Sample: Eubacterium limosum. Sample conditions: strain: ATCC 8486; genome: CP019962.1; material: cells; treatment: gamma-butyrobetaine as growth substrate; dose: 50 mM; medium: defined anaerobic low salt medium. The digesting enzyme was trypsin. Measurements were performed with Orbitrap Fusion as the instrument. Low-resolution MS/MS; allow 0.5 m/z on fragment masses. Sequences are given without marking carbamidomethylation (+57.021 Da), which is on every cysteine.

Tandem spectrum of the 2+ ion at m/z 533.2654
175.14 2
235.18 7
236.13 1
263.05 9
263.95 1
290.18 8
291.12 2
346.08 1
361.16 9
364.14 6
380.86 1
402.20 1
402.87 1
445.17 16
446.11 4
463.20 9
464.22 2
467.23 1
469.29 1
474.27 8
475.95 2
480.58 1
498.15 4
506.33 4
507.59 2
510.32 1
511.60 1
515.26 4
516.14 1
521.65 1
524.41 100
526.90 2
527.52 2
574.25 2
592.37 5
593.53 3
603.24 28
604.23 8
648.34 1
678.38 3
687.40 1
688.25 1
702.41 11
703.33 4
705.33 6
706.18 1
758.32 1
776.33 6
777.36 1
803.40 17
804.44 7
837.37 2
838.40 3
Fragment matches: 290.18 (y2 +DR) | 361.16 (y3 +A) | 474.27 (y4 +I) | 603.24 (y5 +E) | 702.41 (y6 +V) | 803.40 (y7 +T) | 263.05 (b2 +DF) | 364.14 (b3 +T) | 463.20 (b4 +V) | 592.37 (b5 +E) | 705.33 (b6 +I) | 776.33 (b7 +A) | 445.17 (b4-H2O) | 235.18 (a2) | 524.41 (p-H2O^2) | 446.11 (b4-H2O iso1) | 464.22 (b4 iso1) | 593.53 (b5 iso1) | 604.23 (y5 iso1) | 703.33 (y6 iso1) | 706.18 (b6 iso1) | 777.36 (b7 iso1) | 804.44 (y7 iso1)
Peptide: DFTVEIADR
How sure: very strong, 99%
Not ruled out: none
Mods: none | Monoisotopic mass: 1064.5138 Da | Mass error: +2.3 ppm | Cleavages seen: 6 of 8 | Precursor neutral mass: 1064.516 Da | Order taken from the database: D1-F2, D8-R9